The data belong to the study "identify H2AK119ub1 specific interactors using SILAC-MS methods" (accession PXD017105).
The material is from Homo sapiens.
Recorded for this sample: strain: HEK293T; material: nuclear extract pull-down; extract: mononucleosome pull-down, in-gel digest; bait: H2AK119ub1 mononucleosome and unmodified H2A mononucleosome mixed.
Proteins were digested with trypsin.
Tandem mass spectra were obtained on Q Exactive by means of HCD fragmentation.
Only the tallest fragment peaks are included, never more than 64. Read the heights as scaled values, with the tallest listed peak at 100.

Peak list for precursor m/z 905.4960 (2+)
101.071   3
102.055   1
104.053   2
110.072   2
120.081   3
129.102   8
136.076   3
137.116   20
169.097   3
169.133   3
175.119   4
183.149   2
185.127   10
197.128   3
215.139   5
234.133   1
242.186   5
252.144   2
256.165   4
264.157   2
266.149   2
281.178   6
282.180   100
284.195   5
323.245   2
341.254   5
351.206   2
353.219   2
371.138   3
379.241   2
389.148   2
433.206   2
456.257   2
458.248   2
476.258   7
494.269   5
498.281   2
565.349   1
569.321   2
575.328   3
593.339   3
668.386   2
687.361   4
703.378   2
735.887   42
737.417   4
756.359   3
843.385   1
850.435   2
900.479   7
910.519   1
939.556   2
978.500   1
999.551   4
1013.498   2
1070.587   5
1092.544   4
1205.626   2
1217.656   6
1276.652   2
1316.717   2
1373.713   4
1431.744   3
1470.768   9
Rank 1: EIK[+8.0142]DVFAVYGIAVDPR[+10.0083]
Match confidence: very strong
Other contenders: none in contention
Mods: a heavy SILAC label on K3 and a heavy SILAC label on R16
Formula: C71[13C]12H130N14[15N]6O24
Calculated monoisotopic mass: 1808.9792 Da
Mass error: -0.9 ppm
Share of listed intensity explained: 51%
Bonds covered: 9 of 15
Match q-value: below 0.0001
From protein: DNA-directed RNA polymerase I subunit RPA1 (POLR1A, O95602)
Protein positions: 1624-1639
Protein's organism: Homo sapiens
Neutral mass: 1808.977 Da
Interpreted peaks:
  185.127 y1+
  282.180 y2+
  737.417 y7+
  900.479 y8+
  999.551 y9+
  1070.587 y10+
  1217.656 y11+
  1316.717 y12+
  1431.744 y13+
  379.241 b3+
  494.269 b4+
  593.339 b5+
  910.519 b8+
  476.258 b4-H2O+
  575.328 b5-H2O+
  102.055 a1+
  215.139 a2+
  252.144 internal K[+8.0142]D
  284.195 internal IAV
  433.206 internal DVFA
  498.281 internal K[+8.0142]DVF
  120.081 imm. F
  136.076 imm. Y